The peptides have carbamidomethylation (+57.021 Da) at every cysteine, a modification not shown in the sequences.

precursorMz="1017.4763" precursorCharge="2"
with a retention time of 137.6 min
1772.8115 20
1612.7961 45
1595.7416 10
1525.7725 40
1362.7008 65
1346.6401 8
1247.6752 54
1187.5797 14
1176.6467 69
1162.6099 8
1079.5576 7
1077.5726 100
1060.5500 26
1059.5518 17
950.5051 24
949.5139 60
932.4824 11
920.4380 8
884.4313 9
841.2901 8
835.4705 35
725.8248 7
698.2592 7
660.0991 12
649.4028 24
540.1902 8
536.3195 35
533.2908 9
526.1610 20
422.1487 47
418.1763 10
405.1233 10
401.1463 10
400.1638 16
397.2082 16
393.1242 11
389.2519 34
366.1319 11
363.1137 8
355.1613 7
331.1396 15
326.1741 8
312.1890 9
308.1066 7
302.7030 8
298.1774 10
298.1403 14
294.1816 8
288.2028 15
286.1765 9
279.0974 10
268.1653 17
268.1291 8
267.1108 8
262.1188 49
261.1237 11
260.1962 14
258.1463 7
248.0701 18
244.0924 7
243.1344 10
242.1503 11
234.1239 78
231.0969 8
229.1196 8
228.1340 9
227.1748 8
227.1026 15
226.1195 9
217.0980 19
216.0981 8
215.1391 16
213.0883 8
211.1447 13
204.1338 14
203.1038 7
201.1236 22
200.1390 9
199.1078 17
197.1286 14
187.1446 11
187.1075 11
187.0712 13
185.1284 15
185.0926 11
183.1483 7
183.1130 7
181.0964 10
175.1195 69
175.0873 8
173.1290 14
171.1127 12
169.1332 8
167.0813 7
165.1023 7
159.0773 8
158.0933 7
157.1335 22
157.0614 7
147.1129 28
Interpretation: NFCSYDAVQNGEIFTIR (very high, 99%)
Modifications: only the fixed ones | Calculated monoisotopic mass: 2032.9313 Da | Intensity explained: 61% | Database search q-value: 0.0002 | Taxon: Caenorhabditis elegans | Order not shown by the fragments: N1-F2, G11-E12
Peak assignments:
m/z 158.0933: y(1)-NH3
m/z 159.0773: internal-DA-CO
m/z 171.1127: internal-AV
m/z 175.1195: y(1)
m/z 187.0712: internal-DA
m/z 187.1446: internal-TI-CO
m/z 197.1286: internal-TI-H2O
m/z 200.1390: internal-VQ-CO
m/z 215.1391: internal-TI
m/z 228.1340: internal-VQ
m/z 234.1239: a(2)
m/z 243.1344: internal-EI
m/z 248.0701: internal-CS
m/z 262.1188: b(2)
m/z 279.0974: internal-YD
m/z 288.2028: y(2)
m/z 308.1066: internal-FC
m/z 366.1319: internal-SYD
m/z 389.2519: y(3)
m/z 405.1233: b(3)-NH3
m/z 422.1487: b(3)
m/z 526.1610: internal-CSYD
m/z 536.3195: y(4)
m/z 649.4028: y(5)
m/z 835.4705: y(7)
m/z 841.2901: b(7)-NH3
m/z 932.4824: y(8)-NH3
m/z 949.5139: y(8)
m/z 1059.5518: y(9)-H2O
m/z 1060.5500: y(9)-NH3
m/z 1077.5726: y(9)
m/z 1176.6467: y(10)
m/z 1247.6752: y(11)
m/z 1362.7008: y(12)
m/z 1525.7725: y(13)
m/z 1612.7961: y(14)
m/z 1772.8115: y(15)

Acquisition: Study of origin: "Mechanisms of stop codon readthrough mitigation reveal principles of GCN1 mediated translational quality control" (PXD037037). Organisms in this study: Caenorhabditis elegans and Homo sapiens. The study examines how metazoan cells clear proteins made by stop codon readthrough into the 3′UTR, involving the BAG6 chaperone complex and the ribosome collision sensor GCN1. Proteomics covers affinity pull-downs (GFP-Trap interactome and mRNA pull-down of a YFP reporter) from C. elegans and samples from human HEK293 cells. For digestion, trypsin was used. Spectra were acquired by HCD fragmentation; the instrument was Q Exactive HF.